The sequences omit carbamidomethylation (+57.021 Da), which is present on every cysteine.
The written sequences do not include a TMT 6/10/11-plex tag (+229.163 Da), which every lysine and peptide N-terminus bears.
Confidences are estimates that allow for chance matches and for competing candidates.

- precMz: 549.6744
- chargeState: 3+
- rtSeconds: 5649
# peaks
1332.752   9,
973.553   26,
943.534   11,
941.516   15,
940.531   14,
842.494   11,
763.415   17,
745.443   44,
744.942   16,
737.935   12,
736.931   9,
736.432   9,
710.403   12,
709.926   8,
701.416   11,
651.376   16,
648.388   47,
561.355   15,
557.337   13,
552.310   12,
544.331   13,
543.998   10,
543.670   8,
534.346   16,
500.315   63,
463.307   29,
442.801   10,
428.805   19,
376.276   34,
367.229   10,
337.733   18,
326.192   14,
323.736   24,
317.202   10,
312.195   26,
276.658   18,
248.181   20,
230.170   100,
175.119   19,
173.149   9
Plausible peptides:
#1 SKPLDNASK (confidence 99%)
Calculated mass: 1645.9972 Da
Matched intensity: 52%
Backbone bonds with an ion: 7 of 8
Protein match: Syntaxin-binding protein 3 (STXBP3, O00186)
Location: 198-206
Organism: Homo sapiens
Neutral mass: 1646.001 Da
Order not fixed by the main ion series: P3-L4
Peak annotations: tag ion = 230.170 | b_5++ = 500.315 | y_4 = 648.388 | y_1 = 376.276 | y_2 = 463.307 | y_7 = 973.553 | b_2++ = 337.733 | y_5 = 763.415 | y_3 = 534.346 | b_6++ = 557.337 | parent-NH3+++ M+1 = 544.331 | b_4++ = 442.801 | b_1 = 317.202 | parent-NH3+++ = 543.998 | parent-H2O+++ = 543.670

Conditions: The sample is from Homo sapiens. The sample: material: lung tissue; clinical group: never-smoker lung adenocarcinoma without EGFR or ALK alteration; extract: tryptic peptides, high-pH reversed-phase fraction, global proteome; fraction: 11. Proteolytic enzyme: trypsin. Mass spectrometer Q Exactive, fragmentation HCD.